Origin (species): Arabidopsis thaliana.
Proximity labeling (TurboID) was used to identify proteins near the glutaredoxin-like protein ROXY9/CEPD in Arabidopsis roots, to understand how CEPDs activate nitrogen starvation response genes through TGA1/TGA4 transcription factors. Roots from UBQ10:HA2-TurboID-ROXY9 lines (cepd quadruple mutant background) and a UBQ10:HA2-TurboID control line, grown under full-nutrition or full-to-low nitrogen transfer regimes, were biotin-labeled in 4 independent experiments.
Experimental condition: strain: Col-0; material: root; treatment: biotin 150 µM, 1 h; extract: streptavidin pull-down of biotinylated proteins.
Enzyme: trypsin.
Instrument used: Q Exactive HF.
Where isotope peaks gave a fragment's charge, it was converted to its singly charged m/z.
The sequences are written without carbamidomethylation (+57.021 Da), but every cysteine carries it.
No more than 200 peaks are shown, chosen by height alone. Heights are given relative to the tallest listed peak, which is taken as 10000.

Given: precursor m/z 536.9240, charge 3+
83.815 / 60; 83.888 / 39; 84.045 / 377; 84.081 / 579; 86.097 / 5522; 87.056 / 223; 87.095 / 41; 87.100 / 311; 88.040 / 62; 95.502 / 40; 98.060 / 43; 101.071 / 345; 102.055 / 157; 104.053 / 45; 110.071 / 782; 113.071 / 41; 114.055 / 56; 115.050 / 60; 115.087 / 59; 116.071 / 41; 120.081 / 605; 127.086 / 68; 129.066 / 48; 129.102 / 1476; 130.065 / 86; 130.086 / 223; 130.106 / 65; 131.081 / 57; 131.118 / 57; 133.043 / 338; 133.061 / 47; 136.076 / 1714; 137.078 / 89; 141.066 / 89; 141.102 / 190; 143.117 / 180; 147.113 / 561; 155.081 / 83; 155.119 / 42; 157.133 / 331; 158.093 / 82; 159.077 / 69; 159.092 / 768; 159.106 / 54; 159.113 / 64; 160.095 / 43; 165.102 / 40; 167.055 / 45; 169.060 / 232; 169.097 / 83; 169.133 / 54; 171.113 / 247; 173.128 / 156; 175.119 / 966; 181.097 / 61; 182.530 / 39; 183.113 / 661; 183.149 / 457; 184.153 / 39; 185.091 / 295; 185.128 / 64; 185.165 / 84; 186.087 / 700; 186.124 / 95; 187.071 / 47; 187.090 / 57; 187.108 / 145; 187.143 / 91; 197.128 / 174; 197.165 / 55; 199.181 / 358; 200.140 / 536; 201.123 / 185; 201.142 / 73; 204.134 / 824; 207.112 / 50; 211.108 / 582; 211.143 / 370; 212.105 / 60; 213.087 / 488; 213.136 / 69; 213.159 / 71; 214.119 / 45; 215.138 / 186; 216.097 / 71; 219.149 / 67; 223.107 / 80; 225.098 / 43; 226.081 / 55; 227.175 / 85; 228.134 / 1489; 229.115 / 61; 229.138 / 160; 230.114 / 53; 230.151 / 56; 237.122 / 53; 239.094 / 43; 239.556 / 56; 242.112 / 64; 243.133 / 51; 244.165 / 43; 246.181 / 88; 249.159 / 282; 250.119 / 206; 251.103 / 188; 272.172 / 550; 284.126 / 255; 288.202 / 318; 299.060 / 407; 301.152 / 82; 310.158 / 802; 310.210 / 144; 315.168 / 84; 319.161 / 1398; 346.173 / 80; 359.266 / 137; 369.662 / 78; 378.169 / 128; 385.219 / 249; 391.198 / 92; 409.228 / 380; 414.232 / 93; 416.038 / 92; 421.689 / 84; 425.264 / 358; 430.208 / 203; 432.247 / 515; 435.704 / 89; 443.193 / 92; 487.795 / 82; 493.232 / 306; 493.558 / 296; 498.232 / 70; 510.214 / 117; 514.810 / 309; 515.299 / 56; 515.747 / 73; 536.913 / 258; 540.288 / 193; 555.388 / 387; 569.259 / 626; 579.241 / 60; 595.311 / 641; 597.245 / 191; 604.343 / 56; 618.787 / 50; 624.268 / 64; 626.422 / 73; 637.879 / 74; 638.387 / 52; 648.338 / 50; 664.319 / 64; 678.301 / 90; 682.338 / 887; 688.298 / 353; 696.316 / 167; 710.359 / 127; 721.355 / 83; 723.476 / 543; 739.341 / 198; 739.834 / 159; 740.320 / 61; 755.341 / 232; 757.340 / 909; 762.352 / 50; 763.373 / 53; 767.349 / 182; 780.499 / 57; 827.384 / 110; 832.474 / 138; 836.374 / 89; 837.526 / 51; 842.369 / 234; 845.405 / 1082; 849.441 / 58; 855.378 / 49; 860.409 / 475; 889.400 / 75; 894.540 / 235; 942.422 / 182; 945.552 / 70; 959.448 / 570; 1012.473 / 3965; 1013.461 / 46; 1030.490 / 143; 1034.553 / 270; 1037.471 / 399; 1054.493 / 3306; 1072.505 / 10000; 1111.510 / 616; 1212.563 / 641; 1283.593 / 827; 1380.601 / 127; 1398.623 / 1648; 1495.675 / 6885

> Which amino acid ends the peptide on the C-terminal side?
Arginine, symbol R.

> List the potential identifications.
{"LPDATK[+226.0776]GCDHLR": "highly likely"}

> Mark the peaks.
1495.675 y11, 86.097 immonium L/I, 1398.623 y10, 175.119 y1, 757.340 y6, 1283.593 y9, 110.071 immonium H, 1212.563 y8, 1111.510 y7, 183.149 a2, 211.143 b2, 425.264 y3, 133.043 immonium C(cam), 288.202 y2, 87.100 immonium L/I 13C, 284.126 internal PDA, 739.341 internal PDATK[+226.0776], 540.288 y4, 1380.601 y10-H2O, 158.093 y1-NH3, 213.136 y3++, 88.040 immonium D, 740.320 y6-NH3, 184.153 a2 13C

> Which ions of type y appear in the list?
y1, y2, y3, y4, y6, y7, y8, y9, y10 and y11.